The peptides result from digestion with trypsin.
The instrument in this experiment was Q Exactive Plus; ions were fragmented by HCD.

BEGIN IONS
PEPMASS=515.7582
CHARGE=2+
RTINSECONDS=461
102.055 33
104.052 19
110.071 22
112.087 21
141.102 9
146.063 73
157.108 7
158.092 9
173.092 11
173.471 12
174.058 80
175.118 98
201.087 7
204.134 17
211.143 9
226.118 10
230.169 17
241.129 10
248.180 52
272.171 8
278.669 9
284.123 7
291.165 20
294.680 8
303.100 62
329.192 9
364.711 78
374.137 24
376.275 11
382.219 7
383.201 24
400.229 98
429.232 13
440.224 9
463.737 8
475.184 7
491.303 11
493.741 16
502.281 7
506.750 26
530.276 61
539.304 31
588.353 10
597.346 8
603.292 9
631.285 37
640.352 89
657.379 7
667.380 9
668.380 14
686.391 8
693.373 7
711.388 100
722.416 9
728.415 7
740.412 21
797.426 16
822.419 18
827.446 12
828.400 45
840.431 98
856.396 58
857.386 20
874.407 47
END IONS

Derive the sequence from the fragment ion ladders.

The 2+ precursor at m/z 515.7582 corresponds to a neutral mass of 1029.502 Da.

y ions, from the C-terminus, starting at water plus a proton (19.018):
y1 175.118: +156.100 = R
y3 400.229: +225.111 = a gap that may be P + Q (this step gives no order)
y5 657.379: +257.150 = a gap that may be R + T (this step gives no order)
y6 728.415: +71.036 = A
What is left from the last y ion to MH+: 302.09 = residues left unassigned

b series, reading in from the N-terminus, initial value a proton (1.007):
b1 174.058: +173.051 = M with the terminal +42.01
b2 303.100: +129.042 = E
b3 374.137: +71.037 = A
b4 475.184: +101.047 = T
b5 631.285: +156.101 = R
b7 856.396: +225.111 = a gap that may be P + Q (this step gives no order)
Last b ion to whole peptide (MH+, less water): 156.10 = R

That gives [Acetyl]-MEATR[225.111]R; these steps do not settle the rest.

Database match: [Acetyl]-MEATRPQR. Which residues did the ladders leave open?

- PQ: calculated 225.111, observed 225.111
Total: 1029.503 Da calculated, 1029.502 Da from the precursor.

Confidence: confident
Peak annotations: y1 at 175.118; y3 at 400.229; y4++ at 278.669; y5 at 657.379; y5++ at 329.192; y6 at 728.415; y6++ at 364.711; y7++ at 429.232; b1 at 174.058; b2 at 303.100; b3 at 374.137; b4 at 475.184; b5 at 631.285; b7 at 856.396; y1-H2O at 157.108; y1-NH3 at 158.092; y3-H2O at 382.219; y3-NH3 at 383.201; y4-NH3 at 539.304; y5-NH3 at 640.352; y6-NH3 at 711.388; y7-NH3 at 840.431; a1 at 146.063; a5 at 603.292; a7 at 828.400; precursor-H2O++ at 506.750; internal AT at 173.092; internal EA at 201.087; internal PQ at 226.118; E immonium at 102.055; M immonium at 104.052; R-NH3 immonium at 112.087